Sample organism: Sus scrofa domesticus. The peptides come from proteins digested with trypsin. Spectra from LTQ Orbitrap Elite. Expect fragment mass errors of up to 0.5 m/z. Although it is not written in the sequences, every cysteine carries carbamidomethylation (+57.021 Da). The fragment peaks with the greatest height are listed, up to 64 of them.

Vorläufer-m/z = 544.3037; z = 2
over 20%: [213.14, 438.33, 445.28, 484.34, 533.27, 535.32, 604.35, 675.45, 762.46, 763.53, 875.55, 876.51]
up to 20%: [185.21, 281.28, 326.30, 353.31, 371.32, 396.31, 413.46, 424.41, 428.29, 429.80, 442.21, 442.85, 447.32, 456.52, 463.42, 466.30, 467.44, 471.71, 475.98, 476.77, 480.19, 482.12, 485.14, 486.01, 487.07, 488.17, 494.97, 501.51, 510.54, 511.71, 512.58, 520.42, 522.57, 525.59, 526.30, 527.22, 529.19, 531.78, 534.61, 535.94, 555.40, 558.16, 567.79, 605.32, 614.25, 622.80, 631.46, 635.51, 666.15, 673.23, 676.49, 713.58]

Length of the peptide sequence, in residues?
11 amino acid residues.

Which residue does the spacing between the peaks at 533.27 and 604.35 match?
A residue mass of 71.04, that of alanine (A), matches the observed gap of 71.08.

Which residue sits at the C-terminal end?
Lysine, written K.

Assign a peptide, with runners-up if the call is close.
{"VLISAAPSSDK": "99%"}

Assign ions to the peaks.
185.21 a2+; 213.14 b2+; 326.30 b3+; 413.46 b4+; 438.33 y9++; 466.30 b5-H2O+; 467.44 b5-H2O+ isotope; 484.34 b5+; 533.27 y5+; 535.32 prec-H2O++; 555.40 b6+; 604.35 y6+; 605.32 y6+ isotope; 675.45 y7+; 676.49 y7+ isotope; 762.46 y8+; 763.53 y8+ isotope; 875.55 y9+; 876.51 y9+ isotope

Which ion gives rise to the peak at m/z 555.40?
The m/z 555.40 peak is b6+, meaning the first 6 residues (VLISAA), charge 1+.

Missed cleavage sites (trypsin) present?
Zero missed sites.

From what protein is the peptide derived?
Collagen alpha-3(VI) chain (COL6A3, A0A8D0XST9), residues 350 to 360; it is shared, with other genes numbering 40.